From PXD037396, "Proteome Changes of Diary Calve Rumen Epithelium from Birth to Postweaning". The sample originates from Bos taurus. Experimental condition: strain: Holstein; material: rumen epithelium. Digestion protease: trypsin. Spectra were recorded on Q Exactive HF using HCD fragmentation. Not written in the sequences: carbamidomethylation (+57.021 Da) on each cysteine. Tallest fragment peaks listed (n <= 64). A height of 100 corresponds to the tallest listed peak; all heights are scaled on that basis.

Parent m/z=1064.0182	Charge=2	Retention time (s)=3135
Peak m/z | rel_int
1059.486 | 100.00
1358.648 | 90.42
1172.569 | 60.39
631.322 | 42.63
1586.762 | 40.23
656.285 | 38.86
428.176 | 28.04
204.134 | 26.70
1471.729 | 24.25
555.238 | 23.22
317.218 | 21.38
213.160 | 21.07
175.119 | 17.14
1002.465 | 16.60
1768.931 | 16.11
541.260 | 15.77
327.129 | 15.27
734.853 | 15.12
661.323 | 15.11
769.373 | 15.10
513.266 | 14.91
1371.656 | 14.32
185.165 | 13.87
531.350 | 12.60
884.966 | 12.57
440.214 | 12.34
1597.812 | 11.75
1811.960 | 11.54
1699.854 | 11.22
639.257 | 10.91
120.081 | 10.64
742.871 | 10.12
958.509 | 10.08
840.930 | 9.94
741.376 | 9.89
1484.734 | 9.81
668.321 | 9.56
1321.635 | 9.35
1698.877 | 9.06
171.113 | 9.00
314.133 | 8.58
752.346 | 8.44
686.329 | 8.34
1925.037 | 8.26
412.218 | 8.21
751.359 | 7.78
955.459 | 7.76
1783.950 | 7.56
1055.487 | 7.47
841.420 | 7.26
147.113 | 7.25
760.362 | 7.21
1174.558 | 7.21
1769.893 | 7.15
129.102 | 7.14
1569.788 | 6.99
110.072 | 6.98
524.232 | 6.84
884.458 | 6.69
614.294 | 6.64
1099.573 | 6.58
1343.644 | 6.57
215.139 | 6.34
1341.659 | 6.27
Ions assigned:
171.113	a2
175.119	y1
314.133	b3
327.129	PDN internal
428.176	b4
440.214	PDNI internal
513.266	a5
524.232	b5-NH3
541.260	b5
555.238	PDNID internal
614.294	y5-NH3
631.322	y5
639.257	b6-NH3
656.285	b6
668.321	PDNIDI internal
741.376	a7
751.359	b7-H2O
752.346	b7-NH3
760.362	y6
769.373	b7
841.420	y15-H2O++
955.459	b8
1002.465	y9
1055.487	precursor-NH3++
1059.486	y10
1172.569	y11
1358.648	y12
1471.729	y13
1586.762	y14
1699.854	y15
Hits: {"TPDNIDIWIGGNAEPMVER": 0.99}
Precursor mass error: +5.4 ppm
Explained intensity: 65%
Bonds covered: 11 of 18
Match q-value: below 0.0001
Protein: Lactoperoxidase (LPO, P80025)
Organism: Bos taurus
Precursor neutral mass: 2126.022 Da
Order taken from the database: T1-D3, G11-A13, P15-E18